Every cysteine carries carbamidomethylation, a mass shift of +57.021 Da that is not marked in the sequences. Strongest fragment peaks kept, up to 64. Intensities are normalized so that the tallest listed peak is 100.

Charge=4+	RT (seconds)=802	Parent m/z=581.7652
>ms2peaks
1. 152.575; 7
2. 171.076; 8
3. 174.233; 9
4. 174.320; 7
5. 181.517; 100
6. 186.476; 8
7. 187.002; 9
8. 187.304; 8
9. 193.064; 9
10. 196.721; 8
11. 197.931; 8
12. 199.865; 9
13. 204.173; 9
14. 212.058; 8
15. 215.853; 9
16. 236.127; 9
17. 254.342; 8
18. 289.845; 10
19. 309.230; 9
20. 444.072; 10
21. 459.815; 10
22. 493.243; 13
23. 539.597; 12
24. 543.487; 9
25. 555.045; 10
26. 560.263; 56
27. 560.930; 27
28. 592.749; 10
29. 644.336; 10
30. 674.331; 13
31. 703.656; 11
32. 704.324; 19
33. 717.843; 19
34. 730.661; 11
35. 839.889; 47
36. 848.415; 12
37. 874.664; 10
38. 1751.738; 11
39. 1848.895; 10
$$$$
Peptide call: SGAGSGSAAPM[Oxidation]SPAGHHSSSAAAAQR
Reliability: 60%
Alternative assignments: anything else, probability 40%
Identified fragments:
- y10^2+, 493.243
- y17^3+, 560.263
- y14^2+, 674.331
- y23^3+, 703.656
- y15^2+, 717.843
- y17^2+, 839.889
- y9, 848.415

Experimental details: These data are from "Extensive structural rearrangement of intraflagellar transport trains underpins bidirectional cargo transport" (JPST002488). Biological source: Chlamydomonas reinhardtii. Recorded for this sample: strain: CC-4422 (dhc1b-3, mt+); genotype: dhc1b-3 temperature-sensitive dynein-2 heavy chain mutant; material: cilia; treatment: 34 °C for 10 hours, in situ DSSO cross-linking; medium: Tris-acetate-phosphate (TAP); extract: DSSO cross-linked peptides, size exclusion chromatography fraction; fraction: SEC C4. Enzyme used for proteolysis: trypsin. The instrument in this experiment was Orbitrap Eclipse.